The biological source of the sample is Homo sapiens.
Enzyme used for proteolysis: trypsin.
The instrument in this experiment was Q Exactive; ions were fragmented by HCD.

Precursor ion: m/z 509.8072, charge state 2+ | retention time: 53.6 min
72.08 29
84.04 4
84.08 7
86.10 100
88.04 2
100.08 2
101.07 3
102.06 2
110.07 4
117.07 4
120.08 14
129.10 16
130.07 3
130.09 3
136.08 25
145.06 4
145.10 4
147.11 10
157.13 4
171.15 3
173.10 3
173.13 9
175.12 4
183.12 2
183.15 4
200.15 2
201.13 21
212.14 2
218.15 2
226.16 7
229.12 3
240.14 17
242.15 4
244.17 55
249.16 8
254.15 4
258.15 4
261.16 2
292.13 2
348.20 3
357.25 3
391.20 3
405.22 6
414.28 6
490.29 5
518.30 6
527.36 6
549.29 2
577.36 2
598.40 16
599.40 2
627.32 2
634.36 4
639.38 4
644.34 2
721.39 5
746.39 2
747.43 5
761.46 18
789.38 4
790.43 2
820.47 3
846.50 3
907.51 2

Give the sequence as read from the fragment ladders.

The precursor sits at m/z 509.8072 with charge 2+, so the neutral mass is 1017.600 Da.

The y ladder begins at 19.018 (water plus a proton) and is read from the C-terminus:
y1 147.11: +128.09 = K
y2 244.17: +97.06 = P
y3 357.25: +113.08 = L/I
y4 414.28: +57.03 = G
y5 527.36: +113.08 = L/I
y6 598.40: +71.04 = A
y7 761.46: +163.06 = Y
Whole peptide (MH+) minus the last y ion: 257.15 = a gap consistent with E + K, or R + T

For the b series, read from the N-terminus and start from a proton (1.007):
b2 145.06: +144.05 = a gap consistent with G + S
b3 258.15: +113.09 = L/I

Combined: [144.05]LYALGLPK. These steps give only the mass of each gap. Leu and Ile weigh the same, so both are written L.

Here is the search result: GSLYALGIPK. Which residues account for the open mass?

- GS: calculated 144.053, observed 144.05
Calculated mass 1017.586 Da; observed 1017.600 Da.

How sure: 99%
Fragment matches: {"immonium L/I": 86.10, "y2": 244.17, "immonium Y": 136.08, "internal-SL": 201.13, "y7": 761.46, "b3-H2O": 240.14, "y6": 598.40, "y1-H2O": 129.10, "y1": 147.11, "internal-SL-CO": 173.13, "immonium K-NH3": 84.08, "y2-H2O": 226.16, "internal-YALG": 405.22, "y4": 414.28, "y5": 527.36, "b2": 145.06, "b3": 258.15, "internal-ALG": 242.15, "a2": 117.07, "y1-NH3": 130.09, "y3": 357.25, "internal-LYA": 348.20, "internal-SL-H2O": 183.12}